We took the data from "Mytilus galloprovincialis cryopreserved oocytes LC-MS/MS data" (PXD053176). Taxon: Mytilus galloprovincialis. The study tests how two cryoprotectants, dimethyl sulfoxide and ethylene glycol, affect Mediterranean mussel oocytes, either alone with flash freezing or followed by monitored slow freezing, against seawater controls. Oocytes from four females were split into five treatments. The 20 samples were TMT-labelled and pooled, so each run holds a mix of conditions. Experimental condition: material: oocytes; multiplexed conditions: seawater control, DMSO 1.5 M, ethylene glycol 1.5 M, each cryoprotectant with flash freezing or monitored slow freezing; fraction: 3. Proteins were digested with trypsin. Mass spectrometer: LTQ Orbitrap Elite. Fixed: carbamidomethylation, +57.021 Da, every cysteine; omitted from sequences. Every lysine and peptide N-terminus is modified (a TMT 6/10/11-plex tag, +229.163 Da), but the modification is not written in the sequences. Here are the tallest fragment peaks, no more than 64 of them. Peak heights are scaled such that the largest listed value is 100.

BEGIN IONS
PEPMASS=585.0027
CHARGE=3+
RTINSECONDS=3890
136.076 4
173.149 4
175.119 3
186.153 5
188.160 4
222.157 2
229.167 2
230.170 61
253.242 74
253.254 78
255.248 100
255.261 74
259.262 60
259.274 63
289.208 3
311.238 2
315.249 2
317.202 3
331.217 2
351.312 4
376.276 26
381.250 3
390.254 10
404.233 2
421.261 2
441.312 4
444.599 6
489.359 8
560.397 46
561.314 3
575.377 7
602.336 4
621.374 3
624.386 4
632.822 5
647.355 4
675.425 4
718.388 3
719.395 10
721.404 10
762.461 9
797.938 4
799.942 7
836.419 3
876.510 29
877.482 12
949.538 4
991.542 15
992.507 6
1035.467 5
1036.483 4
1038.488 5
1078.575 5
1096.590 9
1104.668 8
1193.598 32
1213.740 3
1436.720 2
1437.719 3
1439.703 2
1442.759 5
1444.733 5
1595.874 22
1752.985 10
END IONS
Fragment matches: 230.170 cleaved tag, 560.397 y3, 1193.598 b7, 876.510 b4, 376.276 y1, 991.542 b5, 877.482 y6, 1752.985 precursor, 762.461 y5, 489.359 y2, 992.507 y7, 1078.575 b6, 632.822 b8(2+), 675.425 y4, 317.202 b1, 289.208 a1, 381.250 b3(2+), 404.233 b2
Candidates:
- SSKN(+0.98)DSN(+0.98)AIK | 99%
PTMs: deamidation on N4 and deamidation on N7
Elemental formula: C66[13C]12H132N15[15N]3O26
Calculated mass: 1751.9874 Da
Mass error: -0.6 ppm
Share of listed intensity explained: 30%
Cleavages seen: 9 of 9
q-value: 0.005
Protein match: ADP/ATP translocase (MGAL_10B012675, A0A8B6GV47)
Residues: 101-110
Protein's organism: Mytilus galloprovincialis
Neutral mass: 1751.986 Da
Residues the ladder does not order: none